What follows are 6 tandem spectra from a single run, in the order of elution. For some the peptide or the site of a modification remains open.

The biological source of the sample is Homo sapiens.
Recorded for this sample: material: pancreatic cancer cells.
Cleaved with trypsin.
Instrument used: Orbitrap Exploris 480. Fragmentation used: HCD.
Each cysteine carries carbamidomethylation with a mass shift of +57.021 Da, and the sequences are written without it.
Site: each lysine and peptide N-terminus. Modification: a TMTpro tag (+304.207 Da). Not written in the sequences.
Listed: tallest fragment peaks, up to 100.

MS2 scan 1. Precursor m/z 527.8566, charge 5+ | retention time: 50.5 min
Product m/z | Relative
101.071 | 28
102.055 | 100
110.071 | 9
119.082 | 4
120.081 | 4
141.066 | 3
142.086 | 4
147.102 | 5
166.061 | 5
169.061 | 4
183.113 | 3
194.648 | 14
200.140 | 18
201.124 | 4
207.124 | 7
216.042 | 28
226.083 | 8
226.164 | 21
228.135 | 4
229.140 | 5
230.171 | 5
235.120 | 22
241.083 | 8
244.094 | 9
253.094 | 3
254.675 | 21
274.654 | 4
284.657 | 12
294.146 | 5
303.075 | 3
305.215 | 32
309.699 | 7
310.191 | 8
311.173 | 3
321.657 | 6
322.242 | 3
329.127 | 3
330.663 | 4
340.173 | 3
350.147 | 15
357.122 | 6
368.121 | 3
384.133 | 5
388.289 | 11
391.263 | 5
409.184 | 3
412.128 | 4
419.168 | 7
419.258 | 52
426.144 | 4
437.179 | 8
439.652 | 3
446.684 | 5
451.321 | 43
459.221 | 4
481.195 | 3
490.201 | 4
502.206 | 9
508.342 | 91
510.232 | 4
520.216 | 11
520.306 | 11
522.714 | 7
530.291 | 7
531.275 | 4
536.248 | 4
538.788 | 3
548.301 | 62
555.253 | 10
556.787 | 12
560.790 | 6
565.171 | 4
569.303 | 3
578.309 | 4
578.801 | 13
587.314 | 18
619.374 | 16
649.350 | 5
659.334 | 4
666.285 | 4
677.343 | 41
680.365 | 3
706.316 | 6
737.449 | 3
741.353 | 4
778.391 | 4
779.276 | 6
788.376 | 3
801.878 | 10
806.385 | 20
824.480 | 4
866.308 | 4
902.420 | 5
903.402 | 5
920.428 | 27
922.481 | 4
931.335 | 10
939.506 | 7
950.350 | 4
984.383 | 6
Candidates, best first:
1. NEEENIY[Phospho]SVPHDSTQGK	0.98
Formula: C97[13C]14H174N25[15N]4O42P; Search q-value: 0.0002; Source protein: Rho GTPase-activating protein 35 (ARHGAP35, Q9NRY4)
Interpreted peaks: y1 451.321; y1²⁺ 226.164; y2 508.342; y2²⁺ 254.675; y4 737.449; y5 824.480; y6 939.506; y7²⁺ 538.788; y8²⁺ 587.314; y10²⁺ 680.365; y11²⁺ 801.878; b1 419.258; b2 548.301; b3 677.343; b4 806.385; b5 920.428; y3-NH3 619.374; y3-NH3²⁺ 310.191; y6-NH3 922.481; y8-H2O²⁺ 578.309; y8-NH3²⁺ 578.801; b2-H2O 530.291; b2-NH3 531.275; b3-H2O 659.334; b4-H2O 788.376; b5-H2O 902.420; b5-NH3 903.402; a1 391.263; a2 520.306; a3 649.350; a4 778.391; int(NI-CO) 200.140; int(PH-CO) 207.124; int(EN-H2O) 226.083; int(NI) 228.135; int(PH) 235.120; int(EN) 244.094; int(HD) 253.094; int(IY[Phospho]-CO) 329.127; int(PHD) 350.147; int(IY[Phospho]) 357.122; int(PHDS) 437.179; int(PHDSTQ) 666.285; imm. Q 101.071; imm. E 102.055; imm. H 110.071; imm. Y(ph) 216.042; cleaved tag 305.215

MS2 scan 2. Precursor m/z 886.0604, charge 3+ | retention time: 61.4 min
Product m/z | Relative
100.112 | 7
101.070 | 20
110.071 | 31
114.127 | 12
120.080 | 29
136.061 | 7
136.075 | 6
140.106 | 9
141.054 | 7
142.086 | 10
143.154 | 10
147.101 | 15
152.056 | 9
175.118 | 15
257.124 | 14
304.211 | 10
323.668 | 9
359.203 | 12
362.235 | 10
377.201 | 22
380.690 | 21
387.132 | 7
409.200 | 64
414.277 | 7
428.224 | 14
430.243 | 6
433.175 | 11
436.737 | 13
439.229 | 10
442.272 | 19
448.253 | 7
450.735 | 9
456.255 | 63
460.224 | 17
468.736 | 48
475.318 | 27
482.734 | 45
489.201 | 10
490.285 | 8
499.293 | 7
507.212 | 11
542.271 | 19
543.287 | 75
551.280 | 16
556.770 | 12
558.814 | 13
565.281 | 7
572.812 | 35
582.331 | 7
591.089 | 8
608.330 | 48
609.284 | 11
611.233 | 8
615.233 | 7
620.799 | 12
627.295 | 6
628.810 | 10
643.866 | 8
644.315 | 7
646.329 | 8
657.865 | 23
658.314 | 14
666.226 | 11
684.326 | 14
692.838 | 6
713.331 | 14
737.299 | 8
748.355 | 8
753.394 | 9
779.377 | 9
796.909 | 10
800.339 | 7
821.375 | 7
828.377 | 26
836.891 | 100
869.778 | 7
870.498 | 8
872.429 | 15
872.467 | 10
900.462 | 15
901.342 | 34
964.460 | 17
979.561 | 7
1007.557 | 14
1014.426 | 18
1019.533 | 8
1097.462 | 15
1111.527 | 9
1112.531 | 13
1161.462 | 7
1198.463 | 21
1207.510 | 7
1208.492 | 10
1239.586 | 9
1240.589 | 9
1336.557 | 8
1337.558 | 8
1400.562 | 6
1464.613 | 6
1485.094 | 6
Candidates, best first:
1. HGM[Oxidation]NGFFQQQM[Oxidation]IY[Phospho]DSPPSR	0.99
Formula: C106[13C]7H168N29[15N]2O37PS2; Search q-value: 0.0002; Source protein: GRB2-associated-binding protein 1 (GAB1, Q13480)
Interpreted peaks: y1 175.118; y3 359.203; y4 456.255; y5 543.287; y6 658.314; y7 901.342; y8 1014.426; y9 1161.462; b1 442.272; b2 499.293; b3 646.329; b3²⁺ 323.668; b4²⁺ 380.690; b5²⁺ 409.200; b6 964.460; b6²⁺ 482.734; b7 1111.527; b8 1239.586; b9²⁺ 684.326; b10²⁺ 748.355; y4-NH3 439.229; y9-CH4SO 1097.462; y11-NH3 1400.562; b3-CH4SO 582.331; b5-CH4SO 753.394; b6-CH4SO 900.462; a1 414.277; imm. Q 101.070; imm. H 110.071; imm. F 120.080; imm. Y 136.075; b8 iso1 1240.589

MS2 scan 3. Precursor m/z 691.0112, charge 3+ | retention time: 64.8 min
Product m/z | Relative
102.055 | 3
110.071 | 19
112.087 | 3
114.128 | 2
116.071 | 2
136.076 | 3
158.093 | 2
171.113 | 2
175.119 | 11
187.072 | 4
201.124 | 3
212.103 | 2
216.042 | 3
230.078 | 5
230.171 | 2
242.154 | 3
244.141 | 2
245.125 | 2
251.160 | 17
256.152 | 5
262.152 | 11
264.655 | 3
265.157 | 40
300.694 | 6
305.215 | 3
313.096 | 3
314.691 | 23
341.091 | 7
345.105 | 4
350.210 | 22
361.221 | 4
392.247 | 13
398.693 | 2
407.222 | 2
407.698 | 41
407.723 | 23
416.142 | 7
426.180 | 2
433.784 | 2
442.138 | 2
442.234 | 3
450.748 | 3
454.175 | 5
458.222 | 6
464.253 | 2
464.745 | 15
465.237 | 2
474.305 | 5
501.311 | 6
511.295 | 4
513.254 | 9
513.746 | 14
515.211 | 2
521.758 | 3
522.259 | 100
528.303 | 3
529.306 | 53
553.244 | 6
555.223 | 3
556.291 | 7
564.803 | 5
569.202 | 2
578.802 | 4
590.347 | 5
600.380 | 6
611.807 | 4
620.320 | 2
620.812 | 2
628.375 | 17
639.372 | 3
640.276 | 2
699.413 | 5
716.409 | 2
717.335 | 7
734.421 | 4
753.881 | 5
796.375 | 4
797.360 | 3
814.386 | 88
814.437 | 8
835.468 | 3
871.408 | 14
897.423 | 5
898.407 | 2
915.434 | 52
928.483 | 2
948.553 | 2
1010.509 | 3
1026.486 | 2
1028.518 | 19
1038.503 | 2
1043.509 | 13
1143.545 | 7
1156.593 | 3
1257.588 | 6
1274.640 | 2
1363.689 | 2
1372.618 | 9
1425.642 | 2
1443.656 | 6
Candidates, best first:
1. SSS[Phospho]GLQVLNVHFGGER	0.60
2. SS[Phospho]SGLQVLNVHFGGER	0.30
Source protein: Diamine oxidase [copper-containing] (AOC1, P19801)
Interpreted peaks for the first candidate: y1 175.119; y8 915.434; y8²⁺ 458.222; y9 1028.518; b1 392.247; b7 1043.509; b8 1156.593; b11²⁺ 753.881; y1-NH3 158.093; y8-H2O 897.423; y8-NH3 898.407; y9-H2O 1010.509; b7-NH3 1026.486; b14-H3PO4²⁺ 835.468; imm. E 102.055; imm. H 110.071; imm. R-NH3 112.087; cleaved tag 305.215

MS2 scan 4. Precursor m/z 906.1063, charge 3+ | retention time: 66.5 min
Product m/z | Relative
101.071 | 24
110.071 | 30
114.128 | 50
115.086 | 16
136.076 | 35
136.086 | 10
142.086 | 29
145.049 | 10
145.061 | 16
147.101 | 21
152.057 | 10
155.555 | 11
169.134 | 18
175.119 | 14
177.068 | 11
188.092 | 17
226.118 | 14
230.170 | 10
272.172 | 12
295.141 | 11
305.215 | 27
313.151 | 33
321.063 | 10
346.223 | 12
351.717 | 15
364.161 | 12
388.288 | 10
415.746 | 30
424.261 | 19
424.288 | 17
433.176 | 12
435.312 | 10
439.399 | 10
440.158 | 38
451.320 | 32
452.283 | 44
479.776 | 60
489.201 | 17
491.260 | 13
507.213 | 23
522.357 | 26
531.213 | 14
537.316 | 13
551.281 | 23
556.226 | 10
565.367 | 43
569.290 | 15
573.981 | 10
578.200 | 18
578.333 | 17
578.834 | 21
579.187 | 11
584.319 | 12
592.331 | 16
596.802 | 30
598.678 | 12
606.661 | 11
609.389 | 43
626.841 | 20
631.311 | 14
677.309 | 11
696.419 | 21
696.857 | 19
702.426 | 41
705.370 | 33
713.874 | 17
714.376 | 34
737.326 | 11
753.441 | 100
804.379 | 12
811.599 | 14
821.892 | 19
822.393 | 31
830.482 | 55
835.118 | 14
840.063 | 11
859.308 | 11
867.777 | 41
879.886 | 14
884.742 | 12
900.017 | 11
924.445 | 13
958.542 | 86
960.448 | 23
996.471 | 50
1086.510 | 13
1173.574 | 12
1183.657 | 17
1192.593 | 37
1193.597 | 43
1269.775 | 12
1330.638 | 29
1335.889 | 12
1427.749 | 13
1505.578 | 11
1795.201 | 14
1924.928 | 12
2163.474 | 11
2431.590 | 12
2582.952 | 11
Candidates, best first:
1. FIHQQPQSSS[Phospho]PVY[Phospho]GSSAK	0.50
2. FIHQQPQS[Phospho]SSPVY[Phospho]GSSAK	0.45
Source protein: Paxillin (PXN, P49023)
Interpreted peaks for the first candidate: y1 451.320; y2 522.357; y3 609.389; y4 696.419; y5 753.441; y6 996.471; y8 1192.593; y8²⁺ 596.802; y13²⁺ 879.886; b1 452.283; b2 565.367; b3 702.426; b3²⁺ 351.717; b4 830.482; b4²⁺ 415.746; b5 958.542; b5²⁺ 479.776; b7 1183.657; b7²⁺ 592.331; y9-H3PO4²⁺ 631.311; b8-H2O²⁺ 626.841; b10-H3PO4²⁺ 713.874; a1 424.288; int(GS) 145.061; int(QP) 226.118; int(PQS-H2O) 295.141; int(PQS) 313.151; int(PVY[Phospho]) 440.158; imm. Q 101.071; imm. H 110.071; imm. Y 136.076; cleaved tag 305.215; y8 iso1 1193.597

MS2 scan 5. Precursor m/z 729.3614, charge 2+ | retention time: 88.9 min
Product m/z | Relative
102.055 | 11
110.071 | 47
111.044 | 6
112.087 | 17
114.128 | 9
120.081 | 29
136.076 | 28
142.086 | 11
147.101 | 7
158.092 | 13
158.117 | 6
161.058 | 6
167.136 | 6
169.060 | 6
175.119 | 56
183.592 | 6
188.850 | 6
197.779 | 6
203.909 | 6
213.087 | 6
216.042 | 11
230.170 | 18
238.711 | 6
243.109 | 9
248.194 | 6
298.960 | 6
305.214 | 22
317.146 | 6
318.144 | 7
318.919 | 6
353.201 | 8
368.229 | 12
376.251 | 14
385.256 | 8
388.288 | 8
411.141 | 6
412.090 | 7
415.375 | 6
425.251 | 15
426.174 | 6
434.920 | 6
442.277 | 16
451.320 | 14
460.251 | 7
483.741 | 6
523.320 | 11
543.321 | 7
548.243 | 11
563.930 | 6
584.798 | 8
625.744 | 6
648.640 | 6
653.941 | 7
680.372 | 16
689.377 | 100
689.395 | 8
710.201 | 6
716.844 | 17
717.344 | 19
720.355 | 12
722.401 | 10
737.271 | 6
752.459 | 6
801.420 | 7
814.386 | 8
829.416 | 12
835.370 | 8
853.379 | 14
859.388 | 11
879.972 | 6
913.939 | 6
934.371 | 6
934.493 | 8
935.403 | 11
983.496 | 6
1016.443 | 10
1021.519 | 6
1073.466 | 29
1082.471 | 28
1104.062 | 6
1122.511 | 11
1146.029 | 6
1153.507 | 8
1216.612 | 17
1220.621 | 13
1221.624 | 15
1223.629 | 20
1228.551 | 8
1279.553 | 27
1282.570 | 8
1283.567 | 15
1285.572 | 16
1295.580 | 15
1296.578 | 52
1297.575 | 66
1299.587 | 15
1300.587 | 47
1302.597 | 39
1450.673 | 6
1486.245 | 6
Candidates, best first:
1. AFSY[Phospho]YGPLR	0.98
Formula: C60[13C]7H98N13[15N]2O19P; Source protein: Serine/arginine-rich splicing factor 7 (SRSF7, Q16629)
Interpreted peaks: y1 175.119; y3 385.256; y4 442.277; y7 935.403; y8 1082.471; b1 376.251; b2 523.320; b4 853.379; b5 1016.443; b6 1073.466; y1-NH3 158.092; y3-NH3 368.229; y4-NH3 425.251; b4-H2O 835.370; p-H3PO4²⁺ 680.372; p-H2O²⁺ 720.355; int(YGP) 318.144; imm. R-NH3 112.087; imm. F 120.081; imm. Y 136.076; imm. Y(ph) 216.042; cleaved tag 305.214

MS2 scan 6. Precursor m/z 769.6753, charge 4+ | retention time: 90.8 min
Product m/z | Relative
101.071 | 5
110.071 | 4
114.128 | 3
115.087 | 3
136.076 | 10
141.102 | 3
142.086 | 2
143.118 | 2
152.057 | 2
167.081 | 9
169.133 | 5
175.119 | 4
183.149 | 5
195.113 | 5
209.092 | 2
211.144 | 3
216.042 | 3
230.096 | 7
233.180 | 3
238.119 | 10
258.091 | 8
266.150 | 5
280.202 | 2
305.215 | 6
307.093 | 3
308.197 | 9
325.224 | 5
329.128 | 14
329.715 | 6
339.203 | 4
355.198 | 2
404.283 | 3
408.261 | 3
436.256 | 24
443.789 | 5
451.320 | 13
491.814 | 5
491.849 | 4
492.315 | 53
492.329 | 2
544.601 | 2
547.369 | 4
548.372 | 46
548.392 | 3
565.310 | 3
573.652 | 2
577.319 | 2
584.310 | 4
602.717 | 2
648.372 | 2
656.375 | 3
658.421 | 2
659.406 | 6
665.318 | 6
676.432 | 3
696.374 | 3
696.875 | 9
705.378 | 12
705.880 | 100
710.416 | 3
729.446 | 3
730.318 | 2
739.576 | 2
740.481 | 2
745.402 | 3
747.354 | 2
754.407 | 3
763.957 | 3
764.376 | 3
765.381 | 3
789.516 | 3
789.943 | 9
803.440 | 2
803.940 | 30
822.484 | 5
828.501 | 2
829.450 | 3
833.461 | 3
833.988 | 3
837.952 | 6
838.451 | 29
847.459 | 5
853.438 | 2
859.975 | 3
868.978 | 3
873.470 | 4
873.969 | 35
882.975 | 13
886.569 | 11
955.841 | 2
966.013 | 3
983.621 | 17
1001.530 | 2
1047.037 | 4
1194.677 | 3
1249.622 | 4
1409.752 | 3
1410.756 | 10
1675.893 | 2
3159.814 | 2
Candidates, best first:
1. KTY[Phospho]ITDPVSAPCAPPLQPK	0.99
Formula: C118[13C]21H227N26[15N]6O40PS; Source protein: Lipoma-preferred partner (LPP, Q93052)
Interpreted peaks: y1 451.320; y2 548.372; y3 676.432; y4 789.516; y5 886.569; y5²⁺ 443.789; y6 983.621; y6²⁺ 492.315; y9²⁺ 656.375; b4 1194.677; b5²⁺ 648.372; b6 1410.756; b6²⁺ 705.880; b7²⁺ 754.407; b8²⁺ 803.940; b9²⁺ 847.459; b10²⁺ 882.975; b13²⁺ 1047.037; y3-H2O 658.421; y3-NH3 659.406; b6-H2O²⁺ 696.875; b7-H2O²⁺ 745.402; b9-H2O 1675.893; b9-H2O²⁺ 838.451; b10-H2O²⁺ 873.969; int(PL-CO) 183.149; int(PP) 195.113; int(PL) 211.144; int(PC-CO) 230.096; int(PC) 258.091; int(APP) 266.150; int(PPL) 308.197; int(APC) 329.128; int(PLQ) 339.203; int(PVSA) 355.198; int(PPLQ) 436.256; imm. Q 101.071; imm. Y 136.076; imm. Y(ph) 216.042; cleaved tag 305.215